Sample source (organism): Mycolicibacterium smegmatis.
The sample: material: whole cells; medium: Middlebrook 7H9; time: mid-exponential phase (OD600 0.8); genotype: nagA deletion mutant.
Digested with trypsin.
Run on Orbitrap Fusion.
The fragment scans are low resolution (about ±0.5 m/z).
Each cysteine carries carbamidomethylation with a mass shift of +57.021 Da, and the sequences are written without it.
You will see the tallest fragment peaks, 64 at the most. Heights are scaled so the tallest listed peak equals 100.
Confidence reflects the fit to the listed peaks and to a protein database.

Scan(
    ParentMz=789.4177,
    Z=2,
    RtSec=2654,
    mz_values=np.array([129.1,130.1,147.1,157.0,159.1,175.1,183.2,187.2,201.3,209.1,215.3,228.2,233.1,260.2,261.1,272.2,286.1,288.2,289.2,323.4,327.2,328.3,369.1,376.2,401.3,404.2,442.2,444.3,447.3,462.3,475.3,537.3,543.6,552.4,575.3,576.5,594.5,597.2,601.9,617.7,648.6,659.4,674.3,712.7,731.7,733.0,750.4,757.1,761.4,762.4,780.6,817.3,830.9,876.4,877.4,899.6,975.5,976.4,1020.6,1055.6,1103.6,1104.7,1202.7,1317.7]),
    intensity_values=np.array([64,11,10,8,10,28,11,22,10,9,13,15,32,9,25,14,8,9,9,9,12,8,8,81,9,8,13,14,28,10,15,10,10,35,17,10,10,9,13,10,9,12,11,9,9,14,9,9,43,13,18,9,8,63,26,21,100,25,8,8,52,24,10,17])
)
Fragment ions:
ion	m/z
y1 +R	175.1
y2 +N	289.2
y5 +NTA	575.3
y6 +V	674.3
y7 +S	761.4
y8 +D	876.4
y9 +V	975.5
y10 +K	1103.6
y10^2+	552.4
y11 +V	1202.7
y11^2+	601.9
y12 +D	1317.7
y12^2+	659.4
y13^2+ +F	733.0
b2 +IF	261.1
b3 +D	376.2
b4 +V	475.3
b7 +KVD	817.3
a2	233.1
a4	447.3
precursor-18^2+	780.6
y7 isotope	762.4
y8 isotope	877.4
y9 isotope	976.4
y10 isotope	1104.7
Proposed peptides:
1. IFDVKVDSVNTANR (0.99)
Chemical formula: C68H112N20O23
Calculated monoisotopic mass: 1576.8209 Da
Protein: Large ribosomal subunit protein uL23 (rplW, A0QSD3)
Location: 49-62